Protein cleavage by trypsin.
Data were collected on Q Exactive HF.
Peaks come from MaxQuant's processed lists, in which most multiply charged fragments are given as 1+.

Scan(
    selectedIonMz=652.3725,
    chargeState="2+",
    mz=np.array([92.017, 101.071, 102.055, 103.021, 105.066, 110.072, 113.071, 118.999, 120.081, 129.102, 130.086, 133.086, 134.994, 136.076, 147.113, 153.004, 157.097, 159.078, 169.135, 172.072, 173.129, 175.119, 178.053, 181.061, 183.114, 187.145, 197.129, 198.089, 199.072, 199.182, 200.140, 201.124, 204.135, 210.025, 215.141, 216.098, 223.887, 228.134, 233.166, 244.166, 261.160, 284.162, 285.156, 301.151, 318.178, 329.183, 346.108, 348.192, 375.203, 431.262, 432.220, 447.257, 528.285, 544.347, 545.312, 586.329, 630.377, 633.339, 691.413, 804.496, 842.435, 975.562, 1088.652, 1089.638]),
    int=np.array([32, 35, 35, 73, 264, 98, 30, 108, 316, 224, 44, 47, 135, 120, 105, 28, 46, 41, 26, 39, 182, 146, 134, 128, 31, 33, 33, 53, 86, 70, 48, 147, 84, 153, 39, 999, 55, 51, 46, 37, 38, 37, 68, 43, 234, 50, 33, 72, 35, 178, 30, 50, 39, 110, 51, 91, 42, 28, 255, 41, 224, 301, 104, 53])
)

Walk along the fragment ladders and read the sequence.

The precursor ion at m/z 652.3725 carries charge 2+, so its neutral mass is 1302.730 Da.

Start at 19.018 (water plus a proton) and follow the y series from the C-terminus:
y1 147.113: +128.095 = K
y2 204.135: +57.022 = G
y3 318.178: +114.043 = N
y4 431.262: +113.084 = L/I
y5 544.347: +113.085 = L/I
y6 691.413: +147.066 = F
y7 804.496: +113.083 = L/I
y9 975.562: +171.066 = a gap consistent with G + N
y10 1088.652: +113.090 = L/I
Delta (MH+ - last y): 215.09 = a gap consistent with N + T, or Q + S

b series, read from the N-terminus, beginning at a proton (1.007):
b2 216.098: +215.091 = a gap consistent with N + T, or Q + S
b3 329.183: +113.085 = L/I

So far the sequence reads (215.091 Da)L(171.066 Da)LFLLNGK, with masses in place of the unread parts. Read L as L or I.

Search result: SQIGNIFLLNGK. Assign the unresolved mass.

- SQ: calculated 215.091, observed 215.091
- GN: calculated 171.064, observed 171.066
Calculated mass 1302.730 Da; observed 1302.730 Da.

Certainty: 99%
Peak identities: 101.071 is imm(Q) | 120.081 is imm(F) | 129.102 is y1-H2O | 130.086 is y1-NH3 | 147.113 is y1 | 172.072 is internal GN | 198.089 is b2-H2O | 199.072 is b2-NH3 | 200.140 is internal NI-CO | 204.135 is y2 | 216.098 is b2 | 228.134 is internal NI | 233.166 is internal IF-CO | 261.160 is internal IF | 285.156 is internal IGN | 301.151 is y3-NH3 | 318.178 is y3 | 329.183 is b3 | 375.203 is internal NIF | 431.262 is y4 | 544.347 is y5 | 691.413 is y6 | 804.496 is y7 | 975.562 is y9 | 1088.652 is y10